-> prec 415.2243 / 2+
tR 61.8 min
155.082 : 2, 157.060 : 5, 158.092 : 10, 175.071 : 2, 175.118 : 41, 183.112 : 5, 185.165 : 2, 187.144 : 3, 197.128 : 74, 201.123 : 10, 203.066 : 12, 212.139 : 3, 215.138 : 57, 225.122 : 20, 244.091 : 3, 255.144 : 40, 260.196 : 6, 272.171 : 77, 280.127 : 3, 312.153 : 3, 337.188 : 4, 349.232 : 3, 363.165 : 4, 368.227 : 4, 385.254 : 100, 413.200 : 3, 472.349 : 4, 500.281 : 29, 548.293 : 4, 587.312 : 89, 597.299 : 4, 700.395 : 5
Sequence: ELSDPLR
Reliability: 45%
Also possible: ELSDLPR (confidence 20%); ELSDIPR (confidence 20%)
Observed mass: 828.434 Da
Ion assignments for the first candidate: 158.092 y1-17, 175.071 internal-SD-28, 175.118 y1, 183.112 internal-LS-18, 201.123 internal-LS, 203.066 internal-SD, 215.138 a2, 225.122 b2-18, 312.153 b3-18, 368.227 y3-17, 385.254 y3, 413.200 internal-LSDP, 500.281 y4, 587.312 y5, 700.395 y6

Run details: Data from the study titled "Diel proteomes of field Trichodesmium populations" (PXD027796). Hand-picked colonies rinsed in filtered seawater, collected on 0.2 µm filters and flash frozen; SDS protein extraction, tube-gel trypsin digestion; 4 h C18 nanoLC gradient on a Q Exactive HF, MS1 m/z 380-1280, data-dependent acquisition. Conditions of this sample: organism: Trichodesmium; material: colonies of mixed morphology; setting: open ocean surface, subtropical Atlantic; extract: SDS protein extract, tryptic digest. The peptides result from digestion with trypsin. Tandem mass spectra were obtained on Q Exactive HF.